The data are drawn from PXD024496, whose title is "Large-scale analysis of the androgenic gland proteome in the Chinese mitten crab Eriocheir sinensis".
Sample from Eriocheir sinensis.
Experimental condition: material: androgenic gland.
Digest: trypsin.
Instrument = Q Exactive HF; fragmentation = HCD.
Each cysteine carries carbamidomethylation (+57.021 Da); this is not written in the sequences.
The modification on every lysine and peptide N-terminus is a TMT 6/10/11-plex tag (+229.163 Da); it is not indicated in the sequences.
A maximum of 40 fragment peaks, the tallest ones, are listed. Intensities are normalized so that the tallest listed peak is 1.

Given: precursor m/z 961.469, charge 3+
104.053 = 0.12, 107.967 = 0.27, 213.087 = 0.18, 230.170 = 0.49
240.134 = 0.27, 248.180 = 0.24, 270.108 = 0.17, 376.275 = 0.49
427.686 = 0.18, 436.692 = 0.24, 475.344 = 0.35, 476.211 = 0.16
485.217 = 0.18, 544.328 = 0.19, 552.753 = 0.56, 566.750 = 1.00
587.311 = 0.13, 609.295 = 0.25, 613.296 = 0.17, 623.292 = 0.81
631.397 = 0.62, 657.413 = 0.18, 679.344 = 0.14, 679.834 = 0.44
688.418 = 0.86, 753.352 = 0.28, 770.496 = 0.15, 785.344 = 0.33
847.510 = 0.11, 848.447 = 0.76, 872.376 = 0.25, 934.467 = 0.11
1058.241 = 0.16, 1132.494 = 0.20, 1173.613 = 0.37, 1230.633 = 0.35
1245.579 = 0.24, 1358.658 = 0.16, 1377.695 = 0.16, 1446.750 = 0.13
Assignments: 376.275 = y(1) +K, 631.397 = y(4) +PGT, 688.418 = y(5) +G, 848.447 = y(6) +C, 1173.613 = y(9) +PDI, 587.311 = y(9)(2+), 1230.633 = y(10) +G, 1377.695 = y(11) +F, 613.296 = b(3) +DMH, 785.344 = b(5) +GD, 872.376 = b(6) +S, 436.692 = b(6)(2+), 485.217 = b(7)(2+) +P, 1132.494 = b(8) +Y, 566.750 = b(8)(2+), 1245.579 = b(9) +L, 623.292 = b(9)(2+), 1358.658 = b(10) +L, 679.834 = b(10)(2+), 753.352 = b(11)(2+) +M(+15.99), 427.686 = b(6)-H2O(2+), 476.211 = b(7)-H2O(2+), 213.087 = int PD, 270.108 = int GPD, 104.053 = imm. M, 230.170 = whole tag
Possible sequences:
1. DMHGDSPYLLM(+15.99)FGPDICGPGTK, 99%
Formula: C121[13C]8H198N28[15N]2O38S3 | Theoretical neutral mass: 2881.3855 Da | Explained intensity: 75% | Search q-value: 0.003 | Precursor neutral mass: 2881.385 Da | Order taken from the database: D1-H3, G4-D5, P14-I16, P19-T21